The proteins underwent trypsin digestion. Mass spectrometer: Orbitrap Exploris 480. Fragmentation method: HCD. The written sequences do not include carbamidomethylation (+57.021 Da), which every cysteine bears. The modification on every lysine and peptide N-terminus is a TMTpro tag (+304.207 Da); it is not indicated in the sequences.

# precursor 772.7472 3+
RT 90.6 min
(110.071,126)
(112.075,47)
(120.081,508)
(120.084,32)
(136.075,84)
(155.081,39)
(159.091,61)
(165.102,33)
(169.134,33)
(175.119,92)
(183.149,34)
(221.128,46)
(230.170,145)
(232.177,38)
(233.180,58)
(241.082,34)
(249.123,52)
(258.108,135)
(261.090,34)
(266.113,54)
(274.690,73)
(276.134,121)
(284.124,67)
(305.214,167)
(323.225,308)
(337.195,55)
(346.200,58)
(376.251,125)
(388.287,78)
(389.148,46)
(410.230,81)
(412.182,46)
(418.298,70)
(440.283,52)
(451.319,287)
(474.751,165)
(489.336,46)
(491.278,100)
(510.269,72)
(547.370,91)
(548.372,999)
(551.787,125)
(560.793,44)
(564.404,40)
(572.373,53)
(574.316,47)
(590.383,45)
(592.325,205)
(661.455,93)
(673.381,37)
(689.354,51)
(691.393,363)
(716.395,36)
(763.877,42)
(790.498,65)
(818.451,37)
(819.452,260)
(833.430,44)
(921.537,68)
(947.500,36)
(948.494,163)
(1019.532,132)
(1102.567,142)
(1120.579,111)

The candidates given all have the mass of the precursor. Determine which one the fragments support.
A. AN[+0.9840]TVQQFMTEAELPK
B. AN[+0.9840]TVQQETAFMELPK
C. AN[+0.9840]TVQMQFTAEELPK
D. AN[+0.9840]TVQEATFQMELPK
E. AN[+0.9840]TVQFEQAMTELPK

AN[+0.9840]TVQEATFQMELPK, option D. b and y ion matches: 11 for A, 12 for B, 10 for C, 14 for D and 10 for E.

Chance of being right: 0.99
Fragment matches: 120.081 is imm(F), 221.128 is int TF-CO, 249.123 is int TF, 258.108 is int QE, 261.090 is int ME, 274.690 is y(2)++, 276.134 is int FQ, 305.214 is cleaved tag, 376.251 is b(1), 389.148 is int QME, 451.319 is y(1), 491.278 is b(2), 548.372 is y(2), 574.316 is b(3)-H2O, 592.325 is b(3), 661.455 is y(3), 673.381 is b(4)-H2O, 691.393 is b(4), 790.498 is y(4), 819.452 is b(5), 921.537 is y(5), 948.494 is b(6), 1019.532 is b(7), 1102.567 is b(8)-H2O, 1120.579 is b(8)